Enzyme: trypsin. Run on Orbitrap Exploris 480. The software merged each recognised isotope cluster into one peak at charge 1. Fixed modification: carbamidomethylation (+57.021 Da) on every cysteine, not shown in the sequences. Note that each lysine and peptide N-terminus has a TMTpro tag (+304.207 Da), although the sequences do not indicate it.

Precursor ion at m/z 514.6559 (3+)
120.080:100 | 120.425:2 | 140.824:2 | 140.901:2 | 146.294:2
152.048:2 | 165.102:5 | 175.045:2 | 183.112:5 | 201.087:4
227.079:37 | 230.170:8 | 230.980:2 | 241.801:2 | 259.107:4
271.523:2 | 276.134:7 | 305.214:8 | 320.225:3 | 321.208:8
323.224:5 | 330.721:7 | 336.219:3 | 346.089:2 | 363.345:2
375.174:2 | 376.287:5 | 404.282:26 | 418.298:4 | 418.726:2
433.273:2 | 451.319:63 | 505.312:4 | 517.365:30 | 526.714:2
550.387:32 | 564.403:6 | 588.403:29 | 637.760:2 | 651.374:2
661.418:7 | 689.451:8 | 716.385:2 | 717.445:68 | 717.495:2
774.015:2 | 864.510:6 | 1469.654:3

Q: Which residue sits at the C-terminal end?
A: That is lysine (K).

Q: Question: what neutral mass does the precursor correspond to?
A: First m/z − 1.00728, then × 3: 1540.946 Da.

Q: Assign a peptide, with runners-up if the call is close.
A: VIAEFQVK [high]

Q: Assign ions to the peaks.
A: 120.080 -> immonium F, 201.087 -> internal-AE, 276.134 -> internal-FQ, 305.214 -> whole tag, 376.287 -> a1, 404.282 -> b1, 451.319 -> y1, 517.365 -> b2, 550.387 -> y2, 588.403 -> b3, 661.418 -> y3-17, 689.451 -> a4, 717.445 -> b4, 864.510 -> b5